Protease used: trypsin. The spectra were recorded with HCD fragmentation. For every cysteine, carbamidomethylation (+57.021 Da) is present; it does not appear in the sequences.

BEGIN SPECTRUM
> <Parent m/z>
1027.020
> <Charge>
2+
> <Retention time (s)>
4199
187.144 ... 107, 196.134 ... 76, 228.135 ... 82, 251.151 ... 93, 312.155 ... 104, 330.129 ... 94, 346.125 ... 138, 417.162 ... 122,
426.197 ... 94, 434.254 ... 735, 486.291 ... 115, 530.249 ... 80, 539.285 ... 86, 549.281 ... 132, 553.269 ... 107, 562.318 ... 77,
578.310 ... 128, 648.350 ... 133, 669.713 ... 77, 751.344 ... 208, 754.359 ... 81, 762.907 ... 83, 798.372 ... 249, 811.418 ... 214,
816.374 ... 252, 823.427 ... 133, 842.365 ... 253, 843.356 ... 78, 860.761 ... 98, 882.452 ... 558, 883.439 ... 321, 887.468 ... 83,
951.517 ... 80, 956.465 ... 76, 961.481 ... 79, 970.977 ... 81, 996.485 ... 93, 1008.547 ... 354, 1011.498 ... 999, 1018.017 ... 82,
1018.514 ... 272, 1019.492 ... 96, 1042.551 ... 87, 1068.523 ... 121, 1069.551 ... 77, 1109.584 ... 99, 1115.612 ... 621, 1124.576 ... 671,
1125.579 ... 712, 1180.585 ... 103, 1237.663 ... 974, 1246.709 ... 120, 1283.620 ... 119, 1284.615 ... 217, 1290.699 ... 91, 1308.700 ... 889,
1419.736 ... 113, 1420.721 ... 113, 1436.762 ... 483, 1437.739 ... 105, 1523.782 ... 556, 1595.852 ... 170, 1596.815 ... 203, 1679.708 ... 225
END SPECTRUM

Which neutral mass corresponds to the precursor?
A neutral mass of 2052.025 Da follows from (m/z − 1.00728) × 2.

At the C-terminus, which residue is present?
Lysine [K].

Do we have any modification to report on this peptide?
No modification to report.

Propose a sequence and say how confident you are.
LSEEASQALIEAYVDMRK, high, 99%

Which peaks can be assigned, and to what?
* 434.254 = y3
* 549.281 = y4
* 648.350 = y5
* 811.418 = y6
* 882.452 = y7
* 1011.498 = y8
* 1124.576 = y9
* 1237.663 = y10
* 1308.700 = y11
* 1436.762 = y12
* 1523.782 = y13
* 530.249 = b5
* 816.374 = b8
* 1042.551 = b10
* 1290.699 = y11-H2O
* 1419.736 = y12-NH3
* 961.481 = y17-H2O++
* 312.155 = b3-H2O
* 798.372 = b8-H2O
* 1018.017 = precursor-H2O++
* 1018.514 = precursor-NH3++
* 330.129 = int. EEA
* 346.125 = int. SEE
* 417.162 = int. SEEA
* 1125.579 = y9 M+1